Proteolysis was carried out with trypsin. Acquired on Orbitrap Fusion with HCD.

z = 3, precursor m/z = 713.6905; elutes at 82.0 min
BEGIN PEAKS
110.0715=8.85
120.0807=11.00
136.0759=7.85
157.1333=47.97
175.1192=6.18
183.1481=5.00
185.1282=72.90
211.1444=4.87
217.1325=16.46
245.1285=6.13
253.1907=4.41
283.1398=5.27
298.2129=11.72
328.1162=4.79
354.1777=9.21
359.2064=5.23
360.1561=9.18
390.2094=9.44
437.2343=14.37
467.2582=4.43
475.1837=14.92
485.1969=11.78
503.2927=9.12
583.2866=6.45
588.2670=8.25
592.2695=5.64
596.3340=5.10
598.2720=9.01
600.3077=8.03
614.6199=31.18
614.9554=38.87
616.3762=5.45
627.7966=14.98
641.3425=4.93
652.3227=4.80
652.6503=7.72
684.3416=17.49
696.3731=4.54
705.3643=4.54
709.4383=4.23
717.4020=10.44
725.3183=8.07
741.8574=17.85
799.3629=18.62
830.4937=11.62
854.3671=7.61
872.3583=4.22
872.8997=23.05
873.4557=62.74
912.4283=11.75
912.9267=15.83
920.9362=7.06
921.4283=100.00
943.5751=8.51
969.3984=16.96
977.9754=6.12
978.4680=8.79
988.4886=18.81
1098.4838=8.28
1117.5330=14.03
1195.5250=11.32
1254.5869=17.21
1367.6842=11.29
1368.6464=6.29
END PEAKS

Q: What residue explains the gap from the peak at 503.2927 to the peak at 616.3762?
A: The spacing comes out at 113.0835. That corresponds to leucine or isoleucine (L/I), residue mass 113.0841.

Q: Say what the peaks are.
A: 175.1192 (y1 +R), 390.2094 (y3 +TN), 503.2927 (y4 +L), 616.3762 (y5 +L), 873.4557 (y7 +PC(cam)), 437.2343 (y7^2), 988.4886 (y8 +D), 1117.5330 (y9 +E), 1254.5869 (y10 +H), 627.7966 (y10^2), 1367.6842 (y11 +L), 684.3416 (y11^2), 741.8574 (y12^2 +N(deam)), 799.3629 (y13^2 +D), 872.8997 (y14^2 +F), 921.4283 (y15^2 +P), 614.6199 (y15^3), 977.9754 (y16^2 +L), 185.1282 (b2 +AL), 298.2129 (b3 +L), 912.4283 (y15-18^2), 912.9267 (y15-17^2), 157.1333 (a2), 183.1481 (LP-28 internal), 211.1444 (LP internal), 217.1325 (PF-28 internal), 245.1285 (PF internal), 360.1561 (PFD internal), 475.1837 (PFDN(deam) internal), 588.2670 (PFDN(deam)L internal), 110.0715 (immonium H), 120.0807 (immonium F), 614.9554 (y15^3 isotope)

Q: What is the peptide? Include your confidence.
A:
1. ALLPFDN(deam)LHEDPC(cam)LLTNR - confident, 99%